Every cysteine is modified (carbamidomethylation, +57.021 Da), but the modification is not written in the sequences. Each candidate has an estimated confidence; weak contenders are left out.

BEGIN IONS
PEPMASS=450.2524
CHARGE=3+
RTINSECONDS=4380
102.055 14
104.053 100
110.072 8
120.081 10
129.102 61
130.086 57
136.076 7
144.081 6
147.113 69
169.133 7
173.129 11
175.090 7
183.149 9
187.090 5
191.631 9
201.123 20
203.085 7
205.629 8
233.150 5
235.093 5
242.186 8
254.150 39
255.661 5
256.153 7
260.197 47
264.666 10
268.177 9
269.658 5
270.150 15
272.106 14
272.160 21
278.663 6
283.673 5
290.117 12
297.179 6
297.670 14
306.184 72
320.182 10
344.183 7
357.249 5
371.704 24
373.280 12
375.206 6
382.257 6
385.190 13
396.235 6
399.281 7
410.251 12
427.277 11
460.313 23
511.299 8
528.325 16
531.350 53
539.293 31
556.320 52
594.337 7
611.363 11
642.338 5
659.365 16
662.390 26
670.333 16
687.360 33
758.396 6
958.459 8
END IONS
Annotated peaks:
m/z 147.113: y1
m/z 260.197: y2
m/z 373.280: y3
m/z 460.313: y4
m/z 531.350: y5
m/z 662.390: y6
m/z 427.277: b4
m/z 556.320: b5
m/z 278.663: b5²⁺
m/z 687.360: b6
m/z 344.183: b6²⁺
m/z 129.102: y1-H2O
m/z 130.086: y1-NH3
m/z 242.186: y2-H2O
m/z 268.177: b2-NH3
m/z 410.251: b4-NH3
m/z 205.629: b4-NH3²⁺
m/z 539.293: b5-NH3
m/z 269.658: b5-H2O²⁺
m/z 270.150: b5-NH3²⁺
m/z 670.333: b6-NH3
m/z 958.459: b9-H2O
m/z 399.281: a4
m/z 528.325: a5
m/z 659.365: a6
m/z 173.129: SL-CO internal
m/z 175.090: MA-CO internal
m/z 201.123: SL internal
m/z 203.085: MA internal
m/z 254.150: ASL-H2O internal
m/z 272.106: MAS-H2O internal
m/z 272.160: ASL internal
m/z 290.117: MAS internal
m/z 102.055: Imm-E
m/z 104.053: Imm-M
Proposed peptides:
1) KRAAEMMASLLK, 99%
Modifications: none | Precursor error: -1.0 ppm | Backbone bonds with an ion: 8 of 11 | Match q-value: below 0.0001 | Protein: Kinesin-1 heavy chain (Kif5b, Q61768) | Location: 549-560 | Stretches of unproven order: K1-A4

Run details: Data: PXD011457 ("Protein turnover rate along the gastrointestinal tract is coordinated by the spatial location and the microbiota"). Source species: Mus musculus. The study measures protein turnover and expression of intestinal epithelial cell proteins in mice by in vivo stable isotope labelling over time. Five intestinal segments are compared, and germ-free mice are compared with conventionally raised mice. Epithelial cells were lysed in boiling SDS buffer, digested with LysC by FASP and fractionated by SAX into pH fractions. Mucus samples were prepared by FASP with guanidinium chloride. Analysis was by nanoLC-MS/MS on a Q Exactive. Conditions of this sample: fraction: SAX fraction pH 11. Fragmented using HCD.